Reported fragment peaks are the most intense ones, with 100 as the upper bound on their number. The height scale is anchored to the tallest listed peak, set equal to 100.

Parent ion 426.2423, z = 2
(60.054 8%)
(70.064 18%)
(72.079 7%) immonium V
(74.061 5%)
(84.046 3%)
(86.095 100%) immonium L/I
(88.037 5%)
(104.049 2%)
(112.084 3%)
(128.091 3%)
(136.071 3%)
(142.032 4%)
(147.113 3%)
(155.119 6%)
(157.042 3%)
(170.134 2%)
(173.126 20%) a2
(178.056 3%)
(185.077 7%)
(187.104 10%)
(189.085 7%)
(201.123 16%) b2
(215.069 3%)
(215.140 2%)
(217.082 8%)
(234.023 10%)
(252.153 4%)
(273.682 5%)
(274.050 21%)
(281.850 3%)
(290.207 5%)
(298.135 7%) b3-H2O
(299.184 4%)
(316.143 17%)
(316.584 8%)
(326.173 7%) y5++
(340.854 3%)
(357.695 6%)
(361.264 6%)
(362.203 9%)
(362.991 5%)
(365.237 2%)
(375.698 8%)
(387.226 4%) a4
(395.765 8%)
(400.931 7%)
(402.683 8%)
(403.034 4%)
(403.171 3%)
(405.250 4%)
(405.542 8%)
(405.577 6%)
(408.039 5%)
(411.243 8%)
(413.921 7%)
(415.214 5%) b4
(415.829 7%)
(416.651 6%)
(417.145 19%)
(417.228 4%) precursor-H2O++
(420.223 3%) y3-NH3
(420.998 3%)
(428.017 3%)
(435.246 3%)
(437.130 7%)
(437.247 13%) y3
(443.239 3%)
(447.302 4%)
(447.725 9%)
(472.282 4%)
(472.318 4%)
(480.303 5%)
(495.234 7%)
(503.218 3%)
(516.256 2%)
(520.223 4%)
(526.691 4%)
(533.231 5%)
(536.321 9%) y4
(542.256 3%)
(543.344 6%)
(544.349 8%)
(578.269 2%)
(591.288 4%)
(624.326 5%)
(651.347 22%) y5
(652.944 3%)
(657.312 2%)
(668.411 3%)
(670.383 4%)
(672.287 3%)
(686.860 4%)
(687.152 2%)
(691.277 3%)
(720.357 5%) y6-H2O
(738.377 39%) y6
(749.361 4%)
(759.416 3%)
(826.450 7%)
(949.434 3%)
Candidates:
1) LSDVYVR [75%]
Measured neutral mass: 850.470 Da

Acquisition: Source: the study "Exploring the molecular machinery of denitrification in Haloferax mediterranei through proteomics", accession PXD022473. Sample source (organism): Haloferax mediterranei ATCC 33500. The protein sample was treated with trypsin for digestion. Precursors were fragmented using CID.